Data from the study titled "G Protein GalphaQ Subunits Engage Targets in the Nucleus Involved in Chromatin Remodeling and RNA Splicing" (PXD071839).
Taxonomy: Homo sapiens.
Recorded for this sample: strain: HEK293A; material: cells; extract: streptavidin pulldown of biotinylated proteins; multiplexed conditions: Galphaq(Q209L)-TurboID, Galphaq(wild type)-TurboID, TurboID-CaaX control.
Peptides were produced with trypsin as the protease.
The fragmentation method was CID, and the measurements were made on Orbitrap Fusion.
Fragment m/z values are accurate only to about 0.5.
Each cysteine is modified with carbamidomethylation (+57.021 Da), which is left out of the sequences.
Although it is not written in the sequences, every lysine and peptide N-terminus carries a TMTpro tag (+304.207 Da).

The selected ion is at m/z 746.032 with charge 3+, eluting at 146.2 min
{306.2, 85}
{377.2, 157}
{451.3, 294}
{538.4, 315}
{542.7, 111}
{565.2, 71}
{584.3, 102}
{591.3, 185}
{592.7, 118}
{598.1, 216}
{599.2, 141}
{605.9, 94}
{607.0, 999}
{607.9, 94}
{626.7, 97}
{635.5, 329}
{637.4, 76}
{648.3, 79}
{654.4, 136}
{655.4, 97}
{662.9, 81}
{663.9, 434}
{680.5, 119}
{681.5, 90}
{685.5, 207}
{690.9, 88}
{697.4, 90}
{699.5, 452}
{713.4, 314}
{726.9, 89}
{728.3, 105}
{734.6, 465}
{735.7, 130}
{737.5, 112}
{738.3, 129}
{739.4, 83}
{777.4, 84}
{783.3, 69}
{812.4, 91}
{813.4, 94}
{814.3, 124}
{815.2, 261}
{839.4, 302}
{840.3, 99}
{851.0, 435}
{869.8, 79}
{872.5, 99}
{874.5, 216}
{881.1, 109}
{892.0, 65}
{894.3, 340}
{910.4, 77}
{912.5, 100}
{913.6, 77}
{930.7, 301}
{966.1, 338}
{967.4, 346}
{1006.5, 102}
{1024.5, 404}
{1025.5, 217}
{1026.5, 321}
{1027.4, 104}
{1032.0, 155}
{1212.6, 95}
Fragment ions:
ion	m/z
y2 +MR	306.2
y3 +A	377.2
y5 +DV	591.3
y6 +F	738.3
y7 +T	839.4
y8 +A	910.4
y9 +G	967.4
y10 +G	1024.5
y11^2 +W	605.9
y12^2 +N	662.9
b2 +LF	565.2
b4 +SM	783.3
b5 +E	912.5
b6 +N	1026.5
b7 +W	1212.6
b7^2	607.0
b8^2 +G	635.5
b9^2 +G	663.9
b10^2 +A	699.5
b13^2 +TFD	881.1
b14^2 +V	930.7
b15^2 +A	966.1
b16^2 +M	1032.0
y10-H2O	1006.5
b12-H2O^2	814.3
y7+i	840.3
y10+i	1025.5
b6+i	1027.4
Proposed sequence: LFSMENWGGATFDVAMR
Est. probability: 0.99
Modified residues: only the fixed ones; Backbone bonds with an ion: 14 of 16; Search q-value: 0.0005; Source protein: Pyruvate carboxylase, mitochondrial (PC, P11498); Taxon: Homo sapiens